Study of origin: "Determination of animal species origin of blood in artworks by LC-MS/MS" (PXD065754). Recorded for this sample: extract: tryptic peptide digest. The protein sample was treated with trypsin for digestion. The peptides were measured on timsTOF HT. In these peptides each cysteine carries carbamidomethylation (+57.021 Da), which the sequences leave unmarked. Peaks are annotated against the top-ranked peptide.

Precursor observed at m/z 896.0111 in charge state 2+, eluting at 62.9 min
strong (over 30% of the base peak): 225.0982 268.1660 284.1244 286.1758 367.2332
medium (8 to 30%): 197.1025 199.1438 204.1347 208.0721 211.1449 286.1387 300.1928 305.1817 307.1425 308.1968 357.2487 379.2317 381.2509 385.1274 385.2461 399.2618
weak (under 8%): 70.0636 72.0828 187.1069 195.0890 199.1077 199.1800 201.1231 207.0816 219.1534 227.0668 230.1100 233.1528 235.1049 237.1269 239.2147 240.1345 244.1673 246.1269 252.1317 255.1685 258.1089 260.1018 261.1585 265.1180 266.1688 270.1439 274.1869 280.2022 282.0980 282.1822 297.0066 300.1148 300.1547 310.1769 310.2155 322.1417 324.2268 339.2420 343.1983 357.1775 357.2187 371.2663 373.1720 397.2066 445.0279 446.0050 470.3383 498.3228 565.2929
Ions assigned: {"70.0636": "imm P", "72.0828": "imm V", "187.1069": "y2-NH3", "199.1438": "b2", "204.1347": "y2", "268.1660": "b3-H2O", "282.1822": "internal SVL-H2O", "286.1758": "b3", "300.1928": "internal SVL", "305.1817": "y3", "324.2268": "internal LPI", "357.2487": "a4", "367.2332": "b4-H2O", "385.2461": "b4", "399.2618": "internal VSVL", "498.3228": "b5"}
Sequence: VVSVLPIVHQDWLTGK, probability 0.90
Calculated mass: 1790.0091 Da; Cleavages seen: 6 of 15; Order not shown by the fragments: P6-L13, G15-K16